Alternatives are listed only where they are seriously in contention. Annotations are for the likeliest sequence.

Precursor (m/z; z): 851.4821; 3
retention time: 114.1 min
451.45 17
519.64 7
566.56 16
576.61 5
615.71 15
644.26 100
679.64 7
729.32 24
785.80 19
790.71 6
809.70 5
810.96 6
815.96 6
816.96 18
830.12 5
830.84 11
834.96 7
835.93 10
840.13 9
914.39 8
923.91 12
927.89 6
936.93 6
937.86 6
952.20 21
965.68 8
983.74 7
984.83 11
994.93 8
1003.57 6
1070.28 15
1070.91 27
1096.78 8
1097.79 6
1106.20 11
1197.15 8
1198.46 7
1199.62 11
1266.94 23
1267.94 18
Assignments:
- 451.45: y1 +K[TMTpro]
- 566.56: y2 +D
- 679.64: y3 +I
- 615.71: y9 2+
- 644.26: y10 2+ +G
- 729.32: y12 2+ +GI
- 785.80: y13 2+ +L
- 1070.28: y19 2+
- 983.74: b10
- 1096.78: b11 +L
- 1266.94: b13 +GI
- 965.68: b10-H2O
- 1097.79: b11 isotope
- 1267.94: b13 isotope
Candidates:
#1 TQIAPGSQTVLGIGPGPADLIDK[TMTpro] (confidence 90%)
Elemental formula: C107[13C]7H191N27[15N]2O36 | Calculated monoisotopic mass: 2551.4182 Da | Error: +2.5 ppm | Source protein: Peptidyl-tRNA hydrolase 2, mitochondrial (PTRH2, Q9Y3E5) | Organism: Homo sapiens

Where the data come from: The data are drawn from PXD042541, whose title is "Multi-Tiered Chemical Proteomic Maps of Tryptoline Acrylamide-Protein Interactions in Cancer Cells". The sample was prepared from Homo sapiens. Sample conditions: strain: Ramos; material: cells. The digest was prepared with trypsin. The method of fragmentation was CID. Fragment m/z values are accurate only to about 0.5.